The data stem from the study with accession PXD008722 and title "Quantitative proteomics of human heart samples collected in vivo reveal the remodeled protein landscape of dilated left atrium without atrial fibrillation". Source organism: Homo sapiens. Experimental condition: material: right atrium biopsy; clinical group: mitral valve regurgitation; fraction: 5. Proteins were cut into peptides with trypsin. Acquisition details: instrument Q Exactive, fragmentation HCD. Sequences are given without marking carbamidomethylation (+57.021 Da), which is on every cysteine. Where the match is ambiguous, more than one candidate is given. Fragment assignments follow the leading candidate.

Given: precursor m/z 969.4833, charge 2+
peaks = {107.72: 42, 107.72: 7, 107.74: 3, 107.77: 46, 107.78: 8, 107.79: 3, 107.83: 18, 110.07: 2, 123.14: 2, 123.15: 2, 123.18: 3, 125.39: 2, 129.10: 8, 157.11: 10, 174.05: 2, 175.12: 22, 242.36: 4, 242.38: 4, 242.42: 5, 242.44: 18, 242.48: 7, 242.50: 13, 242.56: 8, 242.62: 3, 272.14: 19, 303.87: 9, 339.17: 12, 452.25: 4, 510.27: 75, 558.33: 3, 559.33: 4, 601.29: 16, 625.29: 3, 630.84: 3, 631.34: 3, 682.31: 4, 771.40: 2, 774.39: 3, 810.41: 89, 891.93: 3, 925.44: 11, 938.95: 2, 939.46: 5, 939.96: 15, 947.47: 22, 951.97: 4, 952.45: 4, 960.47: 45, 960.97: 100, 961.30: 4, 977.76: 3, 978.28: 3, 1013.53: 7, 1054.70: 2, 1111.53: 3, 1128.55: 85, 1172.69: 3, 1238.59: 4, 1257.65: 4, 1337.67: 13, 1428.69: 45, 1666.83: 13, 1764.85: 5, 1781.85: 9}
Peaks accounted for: 175.12 -> y1 +R, 510.27 -> y4 +STF, 625.29 -> y5 +D, 682.31 -> y6 +G, 810.41 -> y7 +K, 925.44 -> y8 +D, 1238.59 -> y11 +ALE, 1337.67 -> y12 +V, 1666.83 -> y15 +TVE, 1781.85 -> y16 +D, 272.14 -> b2 +RD, 601.29 -> b5 +TVE, 771.40 -> b7 +VA, 1013.53 -> b9 +LE, 1128.55 -> b10 +D, 1428.69 -> b13 +KGD, 157.11 -> y1-H2O, 774.39 -> y14-H2O++, 1111.53 -> b10-NH3, 960.47 -> prec-H2O++, 960.97 -> prec-NH3++
Peptide candidates:
  RDTVEVALEDKGDSTFR, probability 99%
Modified residues: none; Chemical formula: C81H132N24O31; Cleavages seen: 11 of 16; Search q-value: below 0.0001; From protein: Filamin-C (FLNC, Q14315); Protein positions: 421-437; Protein's organism: Homo sapiens; Measured neutral mass: 1936.952 Da; Order not shown by the fragments: T3-E5, L8-E9, S14-F16